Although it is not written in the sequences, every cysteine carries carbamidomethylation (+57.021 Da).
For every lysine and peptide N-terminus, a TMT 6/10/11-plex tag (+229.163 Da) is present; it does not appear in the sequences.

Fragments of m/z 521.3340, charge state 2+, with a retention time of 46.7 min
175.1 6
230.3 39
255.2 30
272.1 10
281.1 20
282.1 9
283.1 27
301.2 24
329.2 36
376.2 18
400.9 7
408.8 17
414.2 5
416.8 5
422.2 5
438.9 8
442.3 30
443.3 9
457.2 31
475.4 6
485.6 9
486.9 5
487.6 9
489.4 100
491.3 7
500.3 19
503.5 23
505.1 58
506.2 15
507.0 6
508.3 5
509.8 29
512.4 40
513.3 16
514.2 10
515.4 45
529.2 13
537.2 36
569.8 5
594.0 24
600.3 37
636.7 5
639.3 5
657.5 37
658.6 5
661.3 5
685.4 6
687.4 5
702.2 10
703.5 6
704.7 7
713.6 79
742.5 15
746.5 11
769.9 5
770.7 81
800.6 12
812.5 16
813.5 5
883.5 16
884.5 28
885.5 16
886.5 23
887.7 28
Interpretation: VLASGLPR
Match confidence: very strong, 99%
PTMs: only the fixed ones | Elemental formula: C44[13C]4H85N12[15N]O12 | Calculated mass: 1040.6545 Da | Explained intensity: 31% | Cleavages seen: 6 of 7 | Protein: Ankyrin repeat- and BTB/POZ domain-containing protein 3 (Abtb3, Q6GQW0) | Species: Mus musculus | Precursor neutral mass: 1040.653 Da
Ions assigned: 770.7 b6, 713.6 y7, 512.4 parent-H2O^2, 600.3 y6, 657.5 b5, 329.2 b1, 442.3 y4 or b2, 301.2 a1, 529.2 y5, 272.1 y2, 175.1 y1, 658.6 b5 iso1, 639.3 b5-H2O

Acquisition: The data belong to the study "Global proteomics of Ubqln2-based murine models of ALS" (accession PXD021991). The study's record names Homo sapiens and Mus musculus. The protease used was trypsin. Fragmentation = CID. Fragment masses are of low resolution, good to about 0.5 m/z.